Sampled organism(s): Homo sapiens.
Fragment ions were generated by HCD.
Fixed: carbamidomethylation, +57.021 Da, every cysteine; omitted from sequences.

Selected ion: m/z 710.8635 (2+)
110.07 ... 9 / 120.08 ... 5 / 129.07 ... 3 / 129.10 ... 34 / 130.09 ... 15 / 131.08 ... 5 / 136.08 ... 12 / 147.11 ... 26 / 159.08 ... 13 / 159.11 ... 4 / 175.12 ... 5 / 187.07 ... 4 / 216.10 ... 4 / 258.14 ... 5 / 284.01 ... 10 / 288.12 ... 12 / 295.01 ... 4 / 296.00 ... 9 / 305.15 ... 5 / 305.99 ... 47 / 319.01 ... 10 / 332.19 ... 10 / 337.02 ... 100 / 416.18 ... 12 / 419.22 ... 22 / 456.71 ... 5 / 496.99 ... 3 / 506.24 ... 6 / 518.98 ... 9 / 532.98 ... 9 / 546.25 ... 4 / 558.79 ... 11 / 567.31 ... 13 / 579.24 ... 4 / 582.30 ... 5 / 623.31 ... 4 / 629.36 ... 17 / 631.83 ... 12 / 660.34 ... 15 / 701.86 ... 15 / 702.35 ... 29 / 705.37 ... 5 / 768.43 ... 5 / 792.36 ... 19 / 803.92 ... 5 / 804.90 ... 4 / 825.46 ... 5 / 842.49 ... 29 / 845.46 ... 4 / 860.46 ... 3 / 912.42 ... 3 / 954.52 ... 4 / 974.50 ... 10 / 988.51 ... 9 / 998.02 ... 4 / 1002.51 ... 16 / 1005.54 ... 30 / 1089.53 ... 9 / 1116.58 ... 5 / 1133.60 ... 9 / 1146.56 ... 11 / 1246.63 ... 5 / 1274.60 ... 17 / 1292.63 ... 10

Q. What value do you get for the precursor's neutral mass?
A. It is 1419.712 Da, since (m/z − 1.00728) × 2 gives that value.

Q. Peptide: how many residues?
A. 13 amino acid residues.

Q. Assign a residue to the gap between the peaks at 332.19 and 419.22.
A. Observed difference: 87.03. Matching residue: serine (S). Residue mass: 87.03.

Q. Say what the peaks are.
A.
ion	m/z
y1 +K	147.11
y3 +GQ	332.19
y4 +S	419.22
y6 +PI	629.36
y8 +GR	842.49
y9 +Y	1005.54
y10 +Q	1133.60
y10 2+	567.31
y11 2+ +E	631.83
y12 2+ +G	660.34
b2 +TG	159.08
b3 +E	288.12
b4 +Q	416.18
b5 +Y	579.24
b7 +GR	792.36
b10 +PIS	1089.53
b11 +G	1146.56
b12 +Q	1274.60
y1-H2O	129.10
y1-NH3	130.09
y2-NH3	258.14
y7-NH3	768.43
y8-NH3	825.46
y10-NH3	1116.58
y10-NH3 2+	558.79
y11-NH3 2+	623.31
a2	131.08
precursor-H2O 2+	701.86
precursor-NH3 2+	702.35
int(GE)	187.07
imm. Y	136.08

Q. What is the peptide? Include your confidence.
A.
1. TGEQYGRPISGQK (near certain)